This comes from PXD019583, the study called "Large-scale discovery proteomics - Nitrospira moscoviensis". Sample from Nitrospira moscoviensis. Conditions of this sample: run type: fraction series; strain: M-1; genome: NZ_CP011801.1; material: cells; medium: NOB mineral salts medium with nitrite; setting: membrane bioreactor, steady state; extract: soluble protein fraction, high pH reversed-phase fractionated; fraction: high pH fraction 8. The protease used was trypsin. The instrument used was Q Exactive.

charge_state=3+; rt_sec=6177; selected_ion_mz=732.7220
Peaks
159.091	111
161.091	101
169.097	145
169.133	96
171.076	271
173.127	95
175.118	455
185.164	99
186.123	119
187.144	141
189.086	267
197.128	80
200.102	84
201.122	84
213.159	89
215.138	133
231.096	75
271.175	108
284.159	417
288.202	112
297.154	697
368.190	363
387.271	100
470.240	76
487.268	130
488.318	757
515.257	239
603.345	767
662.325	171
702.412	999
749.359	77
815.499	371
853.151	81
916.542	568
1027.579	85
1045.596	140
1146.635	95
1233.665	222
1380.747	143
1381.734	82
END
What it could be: {"STIPAQAFFSTETLVDTVIR": 0.99}
Matched intensity: 89%
Backbone bonds with an ion: 11 of 19
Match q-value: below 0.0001
Protein: Putative membrane protein (NITMOv2_3347, A0A0K2GFV9)
Species: Nitrospira moscoviensis
Neutral mass: 2195.144 Da
Residues whose order the peaks leave open: S1-T2, I3-F9, T11-E12
Ion assignments:
y6	702.412
y5	603.345
y4	488.318
PAQ internal	297.154
y8	916.542
y1	175.118
b3-18	284.159
y7	815.499
PAQA internal	368.190
b2-18	171.076
b2	189.086
PAQAF internal	515.257
y11	1233.665
PAQAFF internal	662.325
PA internal	169.097
TI-28 internal	187.144
TI internal	215.138
y2	288.202
y2-17	271.175
a2	161.091
y3	387.271
LV-28 internal	185.164
TV-28 internal	173.127
y10	1146.635
LV internal	213.159
y9-18	1027.579
AQ internal	200.102
TV internal	201.122
TI-18 internal	197.128
TE internal	231.096